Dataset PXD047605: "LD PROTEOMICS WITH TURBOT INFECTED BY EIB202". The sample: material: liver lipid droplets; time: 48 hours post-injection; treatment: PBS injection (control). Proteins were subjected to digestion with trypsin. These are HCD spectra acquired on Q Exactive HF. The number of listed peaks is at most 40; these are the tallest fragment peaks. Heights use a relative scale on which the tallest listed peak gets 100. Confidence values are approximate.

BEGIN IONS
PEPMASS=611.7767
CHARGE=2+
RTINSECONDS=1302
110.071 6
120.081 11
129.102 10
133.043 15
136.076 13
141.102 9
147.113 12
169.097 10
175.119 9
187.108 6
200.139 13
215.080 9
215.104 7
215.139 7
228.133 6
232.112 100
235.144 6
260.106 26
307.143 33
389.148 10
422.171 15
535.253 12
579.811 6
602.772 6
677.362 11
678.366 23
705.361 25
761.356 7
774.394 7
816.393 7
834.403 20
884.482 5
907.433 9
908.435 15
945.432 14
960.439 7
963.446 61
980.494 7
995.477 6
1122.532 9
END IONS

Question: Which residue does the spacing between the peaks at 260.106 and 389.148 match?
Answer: The distance between the peaks is 129.042, which fits the residue mass of glutamate (E), 129.043.

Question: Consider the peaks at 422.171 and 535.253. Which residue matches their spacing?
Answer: The interval measures 113.082 and matches leucine or isoleucine (L/I), residue mass 113.084.

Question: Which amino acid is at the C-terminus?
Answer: Residue: lysine (K).

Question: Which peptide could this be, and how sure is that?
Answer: C[Carbamidomethyl]VEEGLLDC[Carbamidomethyl]K
Match confidence: secure, 99%
Other candidates: -

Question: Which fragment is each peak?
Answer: a2 (232.11) | y8 (963.45) | y2 (307.14) | b2 (260.11) | y6 (705.36) | y7 (834.40) | y3 (422.17) | a1 (133.04) | y8-H2O (945.43) | y4 (535.25) | y1 (147.11) | b3 (389.15) | y1-H2O (129.10) | y7-H2O (816.39) | p-H2O^2+ (602.77)

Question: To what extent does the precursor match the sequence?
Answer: The calculated value is m/z 611.7758, and the resulting error is +1.5 ppm.